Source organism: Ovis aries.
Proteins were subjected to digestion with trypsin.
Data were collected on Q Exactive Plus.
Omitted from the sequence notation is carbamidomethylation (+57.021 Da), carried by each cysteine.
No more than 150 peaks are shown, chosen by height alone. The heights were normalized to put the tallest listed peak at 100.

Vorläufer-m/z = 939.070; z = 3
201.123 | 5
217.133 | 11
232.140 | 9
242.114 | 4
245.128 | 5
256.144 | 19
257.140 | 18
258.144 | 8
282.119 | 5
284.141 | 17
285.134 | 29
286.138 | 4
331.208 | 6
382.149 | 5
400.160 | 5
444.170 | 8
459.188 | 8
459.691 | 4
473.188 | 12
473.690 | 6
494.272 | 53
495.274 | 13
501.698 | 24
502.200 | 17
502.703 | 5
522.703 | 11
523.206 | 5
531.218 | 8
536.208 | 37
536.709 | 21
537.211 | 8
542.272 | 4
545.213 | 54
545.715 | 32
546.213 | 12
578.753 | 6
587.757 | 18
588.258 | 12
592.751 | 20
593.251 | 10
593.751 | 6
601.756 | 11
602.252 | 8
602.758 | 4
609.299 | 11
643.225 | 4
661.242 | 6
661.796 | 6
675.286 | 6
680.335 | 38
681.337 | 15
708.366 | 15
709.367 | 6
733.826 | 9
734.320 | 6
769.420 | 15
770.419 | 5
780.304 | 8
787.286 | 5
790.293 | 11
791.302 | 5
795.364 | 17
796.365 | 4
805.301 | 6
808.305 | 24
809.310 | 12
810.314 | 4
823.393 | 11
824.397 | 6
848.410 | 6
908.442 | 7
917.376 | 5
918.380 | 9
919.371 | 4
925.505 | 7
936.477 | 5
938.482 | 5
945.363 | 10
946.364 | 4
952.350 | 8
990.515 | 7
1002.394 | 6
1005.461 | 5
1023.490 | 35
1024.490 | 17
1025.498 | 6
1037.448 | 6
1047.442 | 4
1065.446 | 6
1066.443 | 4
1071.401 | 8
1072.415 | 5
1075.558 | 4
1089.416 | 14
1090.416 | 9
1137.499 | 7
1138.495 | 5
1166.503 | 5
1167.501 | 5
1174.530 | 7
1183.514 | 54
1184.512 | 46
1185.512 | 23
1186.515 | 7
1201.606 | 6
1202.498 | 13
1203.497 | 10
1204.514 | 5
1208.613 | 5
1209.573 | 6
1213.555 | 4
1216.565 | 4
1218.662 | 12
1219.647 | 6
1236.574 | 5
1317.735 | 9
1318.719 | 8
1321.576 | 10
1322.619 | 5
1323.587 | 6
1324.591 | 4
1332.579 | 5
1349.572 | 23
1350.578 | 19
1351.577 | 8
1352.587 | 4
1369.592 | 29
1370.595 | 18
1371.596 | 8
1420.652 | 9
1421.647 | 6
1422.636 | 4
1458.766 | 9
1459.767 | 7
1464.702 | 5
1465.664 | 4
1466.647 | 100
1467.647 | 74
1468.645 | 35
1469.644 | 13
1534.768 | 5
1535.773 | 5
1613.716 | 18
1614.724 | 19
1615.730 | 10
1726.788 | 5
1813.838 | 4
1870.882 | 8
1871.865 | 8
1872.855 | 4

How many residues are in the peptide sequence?
The peptide is 23 residues long.

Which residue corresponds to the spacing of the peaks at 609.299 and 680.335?
The observed gap, 71.036, agrees with the residue mass of alanine (A), 71.037.

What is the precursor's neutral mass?
The expression (m/z − 1.00728) × 3 evaluates to 2814.188 Da.

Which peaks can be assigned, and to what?
internal-SI 201.12
internal-FP-CO 217.13
y(2) 232.14
internal-FP 245.13
internal-PW-CO 256.14
a(2) 257.14
internal-GSI 258.14
internal-HGS 282.12
internal-PW 284.14
b(2) 285.13
b(2) isotope 286.14
y(3) 331.21
b(3)-H2O 382.15
b(3) 400.16
internal-PWC 444.17
b(7)++ 473.19
b(7)++ isotope 473.69
y(4) 494.27
y(4) isotope 495.27
b(8)++ 501.70
b(8)++ isotope 502.20
b(8)++ 2nd isotope 502.70
b(9)-H2O++ 536.21
b(9)-H2O++ isotope 536.71
b(9)-H2O++ 2nd isotope 537.21
b(9)++ 545.21
b(9)++ isotope 545.72
internal-CTFH 546.21
b(10)-H2O++ 592.75
b(10)-H2O++ isotope 593.25
b(10)-H2O++ 2nd isotope 593.75
b(10)++ 601.76
b(10)++ isotope 602.25
b(10)++ 2nd isotope 602.76
y(5) 609.30
b(5)-H2O 643.23
b(5) 661.24
b(11)++ 675.29
y(6) 680.34
y(6) isotope 681.34
y(12)++ 733.83
b(6)-H2O 790.29
b(6)-H2O isotope 791.30
y(7) 795.36
y(7) isotope 796.37
b(6) 808.31
b(6) isotope 809.31
b(6) 2nd isotope 810.31
y(8) 908.44
a(7) 917.38
b(7) 945.36
b(7) isotope 946.36
b(8) 1002.39
y(9)-H2O 1005.46
y(9) 1023.49
y(9) isotope 1024.49
y(9) 2nd isotope 1025.50
b(9)-H2O 1071.40
b(9) 1089.42
b(9) isotope 1090.42
y(10) 1183.51
y(10) isotope 1184.51
y(10) 2nd isotope 1185.51
y(10) 3rd isotope 1186.52
b(10) 1202.50
b(10) isotope 1203.50
a(11) 1321.58
b(11) 1349.57
b(11) isotope 1350.58
b(11) 2nd isotope 1351.58
b(11) 3rd isotope 1352.59
y(11) 1369.59
y(11) isotope 1370.60
y(11) 2nd isotope 1371.60
y(12) 1466.65
y(12) isotope 1467.65
y(12) 2nd isotope 1468.65
y(12) 3rd isotope 1469.64
y(13) 1613.72
y(13) isotope 1614.72
y(13) 2nd isotope 1615.73
y(14) 1726.79
y(15) 1813.84

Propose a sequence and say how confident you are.
HFDCTFHGSIFPWCS[+27.9949]LDADYVGR
Match confidence: 90%